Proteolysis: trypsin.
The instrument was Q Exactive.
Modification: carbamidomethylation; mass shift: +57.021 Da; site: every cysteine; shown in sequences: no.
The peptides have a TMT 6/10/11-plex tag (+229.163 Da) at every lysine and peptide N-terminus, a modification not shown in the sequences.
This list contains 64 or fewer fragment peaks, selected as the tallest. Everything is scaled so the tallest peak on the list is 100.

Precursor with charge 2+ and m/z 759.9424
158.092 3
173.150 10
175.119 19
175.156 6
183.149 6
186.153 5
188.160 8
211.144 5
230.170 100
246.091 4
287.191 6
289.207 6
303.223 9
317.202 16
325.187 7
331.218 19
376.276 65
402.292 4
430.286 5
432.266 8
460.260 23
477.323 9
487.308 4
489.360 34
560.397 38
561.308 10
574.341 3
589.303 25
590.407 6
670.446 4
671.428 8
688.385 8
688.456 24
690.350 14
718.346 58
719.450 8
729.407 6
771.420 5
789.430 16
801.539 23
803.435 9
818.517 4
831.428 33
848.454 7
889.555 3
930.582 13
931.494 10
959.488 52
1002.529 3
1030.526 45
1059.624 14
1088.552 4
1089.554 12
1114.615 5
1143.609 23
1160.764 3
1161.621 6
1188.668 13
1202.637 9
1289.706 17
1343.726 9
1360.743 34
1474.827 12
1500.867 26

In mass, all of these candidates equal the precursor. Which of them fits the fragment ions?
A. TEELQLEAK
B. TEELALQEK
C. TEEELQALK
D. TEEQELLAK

Final answer: C, TEEELQALK. Matched b and y ions by option: 8 for A, 8 for B, 16 for C and 10 for D.

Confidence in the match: 99%
Peak identities:
y1: 376.28
y2: 489.36
y3: 560.40
y4: 688.46
y5: 801.54
y6: 930.58
y7: 1059.62
y8: 1188.67
b1: 331.22
b2: 460.26
b3: 589.30
b4: 718.35
b5: 831.43
b6: 959.49
b7: 1030.53
b8: 1143.61
y4-H2O: 670.45
y4-NH3: 671.43
a1: 303.22
a2: 432.27
a3: 561.31
a4: 690.35
a5: 803.44
a6: 931.49
a7: 1002.53
cleaved tag: 230.17